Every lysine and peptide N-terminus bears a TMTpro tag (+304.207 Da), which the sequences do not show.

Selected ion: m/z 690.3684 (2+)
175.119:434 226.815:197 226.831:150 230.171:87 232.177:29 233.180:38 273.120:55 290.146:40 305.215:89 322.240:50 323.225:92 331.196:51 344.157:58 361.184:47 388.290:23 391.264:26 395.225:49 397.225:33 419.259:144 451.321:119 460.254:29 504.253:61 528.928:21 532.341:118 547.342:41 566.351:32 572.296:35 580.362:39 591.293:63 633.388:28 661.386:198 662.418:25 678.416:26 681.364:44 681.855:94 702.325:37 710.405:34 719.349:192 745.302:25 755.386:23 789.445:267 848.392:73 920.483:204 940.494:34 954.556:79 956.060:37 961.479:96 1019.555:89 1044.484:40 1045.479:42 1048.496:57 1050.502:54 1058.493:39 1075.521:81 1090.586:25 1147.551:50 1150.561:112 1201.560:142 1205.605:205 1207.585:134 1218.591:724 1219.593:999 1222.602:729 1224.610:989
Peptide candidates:
1. NLEQMVADR 99%
Modified residues: only the fixed ones; Monoisotopic mass: 1378.7199 Da; Mass error: +1.7 ppm; Bond coverage: 8 of 8; Observed mass: 1378.722 Da; Residues the ladder does not order: none
Ions assigned:
175.119 434 y1
226.815 197 unknown
226.831 150 unknown
230.171 87 unknown
232.177 29 unknown
233.180 38 unknown
273.120 55 y2-NH3
290.146 40 y2
305.215 89 cleaved tag
322.240 50 unknown
323.225 92 unknown
331.196 51 unknown
344.157 58 y3-NH3
361.184 47 y3
388.290 23 unknown
391.264 26 a1
395.225 49 unknown
397.225 33 unknown
419.259 144 b1
451.321 119 unknown
460.254 29 y4
504.253 61 unknown
528.928 21 unknown
532.341 118 b2
547.342 41 unknown
566.351 32 unknown
572.296 35 unknown
580.362 39 unknown
591.293 63 y5
633.388 28 a3
661.386 198 b3
662.418 25 unknown
678.416 26 unknown
681.364 44 p-H2O++
681.855 94 p-NH3++
702.325 37 y6-NH3
710.405 34 unknown
719.349 192 y6
745.302 25 unknown
755.386 23 unknown
789.445 267 b4
848.392 73 y7
920.483 204 b5
940.494 34 unknown
954.556 79 unknown
956.060 37 unknown
961.479 96 y8
1019.555 89 b6
1044.484 40 unknown
1045.479 42 unknown
1048.496 57 unknown
1050.502 54 unknown
1058.493 39 unknown
1075.521 81 unknown
1090.586 25 b7
1147.551 50 unknown
1150.561 112 unknown
1201.560 142 unknown
1205.605 205 b8
1207.585 134 unknown
1218.591 724 unknown
1219.593 999 unknown
1222.602 729 unknown
1224.610 989 unknown

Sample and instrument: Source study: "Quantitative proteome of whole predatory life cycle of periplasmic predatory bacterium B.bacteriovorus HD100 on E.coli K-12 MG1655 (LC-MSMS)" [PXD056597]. The specimen is from Bdellovibrio bacteriovorus HD100. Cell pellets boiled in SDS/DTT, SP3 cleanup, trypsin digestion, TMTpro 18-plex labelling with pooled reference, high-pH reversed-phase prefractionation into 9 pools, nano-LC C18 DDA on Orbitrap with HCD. Recorded for this sample: strain: HD100 and K-12 MG1655; material: cell pellet; genotype: wild type; medium: Ca/HEPES buffer. Proteolysis was carried out with trypsin. Acquisition instrument: Orbitrap Fusion Lumos.